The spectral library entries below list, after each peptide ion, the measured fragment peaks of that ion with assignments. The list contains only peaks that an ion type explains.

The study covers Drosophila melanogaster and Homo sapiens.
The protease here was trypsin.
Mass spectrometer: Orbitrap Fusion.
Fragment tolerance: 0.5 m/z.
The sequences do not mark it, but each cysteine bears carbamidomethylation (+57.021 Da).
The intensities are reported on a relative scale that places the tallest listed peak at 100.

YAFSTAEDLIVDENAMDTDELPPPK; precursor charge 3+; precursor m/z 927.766
120.08=11.3 F immonium
207.13=8.0 a2
217.08=5.4 b2-H2O
226.15=4.9 y2-H2O
227.14=5.3 y2-NH3
235.12=14.5 b2 or b4++
244.13=13.8 y2
341.21=33.7 y3
438.22=100.0 y4
439.18=25.5 y4 isotope
551.27=6.4 y5
570.12=4.1 b5
795.30=6.5 y7
885.22=8.4 b8
896.33=9.9 y8
897.28=5.7 y8 isotope
998.33=11.1 b9
999.33=7.6 b9 isotope
1011.41=19.8 y9
1012.39=10.5 y9 isotope
1111.33=8.0 b10
1112.33=5.8 b10 isotope
1142.42=14.8 y10
1143.38=9.2 y10 isotope
Reliability: secure, 99%